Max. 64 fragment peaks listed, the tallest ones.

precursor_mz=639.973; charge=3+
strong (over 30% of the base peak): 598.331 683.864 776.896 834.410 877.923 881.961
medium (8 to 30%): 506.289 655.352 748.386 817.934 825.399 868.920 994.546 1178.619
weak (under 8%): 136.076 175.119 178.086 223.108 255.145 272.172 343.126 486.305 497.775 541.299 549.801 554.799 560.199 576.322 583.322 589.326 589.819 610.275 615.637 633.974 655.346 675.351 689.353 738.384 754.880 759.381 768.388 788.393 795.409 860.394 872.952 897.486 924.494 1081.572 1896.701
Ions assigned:
ion	m/z
y1	175.119
y2	272.172
y4	486.305
y9^2	506.289
y10^2	549.801
y11^2	598.331
y12^2	655.352
y13^2	683.864
y14^2	748.386
y15^2	776.896
y16^2	834.410
y17^2	877.923
y2-NH3	255.145
y8-NH3	897.486
y9-NH3	994.546
y9-NH3^2	497.775
y10-NH3	1081.572
y11-NH3	1178.619
y11-H2O^2	589.326
y11-NH3^2	589.819
y13-NH3^2	675.351
y15-NH3^2	768.388
y16-H2O^2	825.399
y17-H2O^2	868.920
a2	223.108
parent-H2O^3	633.974
Imm-Y	136.076
Possible sequences:
  YSDGEGNPSPSQGRTLPR (prob. 99%)
PTMs: none; Formula: C79H124N26O30; Explained intensity: 87%; Bond coverage: 12 of 17; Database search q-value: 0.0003; From protein: Collagen alpha-1(XII) chain (Col12a1, Q60847); Location: 2010-2027; Protein's organism: Mus musculus; Specificity: one end was not made by the enzyme

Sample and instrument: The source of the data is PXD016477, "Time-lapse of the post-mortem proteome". The biological material was derived from Mus musculus. Experimental condition: strain: CBB6F1; material: mandible (dentary); genotype: wild type; treatment: post-mortem at 21 °C; time: 24 h post-mortem. enzyme=trypsin. MS used: Q Exactive.